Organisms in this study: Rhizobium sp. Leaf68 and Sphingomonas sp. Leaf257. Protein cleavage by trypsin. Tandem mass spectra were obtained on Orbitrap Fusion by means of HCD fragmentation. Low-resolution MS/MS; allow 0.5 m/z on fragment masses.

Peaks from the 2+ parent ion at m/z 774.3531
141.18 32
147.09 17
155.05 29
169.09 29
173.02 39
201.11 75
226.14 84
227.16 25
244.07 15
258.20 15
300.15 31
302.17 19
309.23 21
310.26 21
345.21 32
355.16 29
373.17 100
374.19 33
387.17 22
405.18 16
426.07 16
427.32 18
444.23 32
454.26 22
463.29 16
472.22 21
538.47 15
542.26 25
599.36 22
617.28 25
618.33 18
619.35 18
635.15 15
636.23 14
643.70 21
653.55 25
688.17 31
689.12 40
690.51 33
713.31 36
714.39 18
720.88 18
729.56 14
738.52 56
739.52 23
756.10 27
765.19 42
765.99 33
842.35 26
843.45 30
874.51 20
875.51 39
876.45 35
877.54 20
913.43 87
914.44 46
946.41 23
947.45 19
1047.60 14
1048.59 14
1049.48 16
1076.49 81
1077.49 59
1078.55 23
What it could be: {"ATAEVYAENGHEEK": "confident, 99%"}
Modifications: none | Mass error: +1.1 ppm | Share of listed intensity explained: 50% | Cleavages seen: 11 of 13 | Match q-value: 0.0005 | Protein: Catalase-peroxidase (katG, A0ABU5LLH5) | Residues: 697-710
Annotated peaks:
- 373.17: b4+
- 913.43: y8+
- 226.14: b3-H2O+
- 1076.49: y9+
- 1077.49: y9+ 13C
- 914.44: y8+ 13C
- 765.19: precursor-H2O++
- 173.02: b2+
- 713.31: y6+
- 374.19: b4+ 13C
- 345.21: a4+
- 444.23: a5+
- 355.16: b4-H2O+
- 155.05: b2-H2O+
- 842.35: y7+
- 542.26: y4+
- 617.28: b6-H2O+
- 599.36: y5+
- 387.17: y3-H2O+
- 454.26: b5-H2O+
- 472.22: b5+
- 714.39: y6+ 13C
- 147.09: y1+
- 405.18: y3+
- 244.07: b3+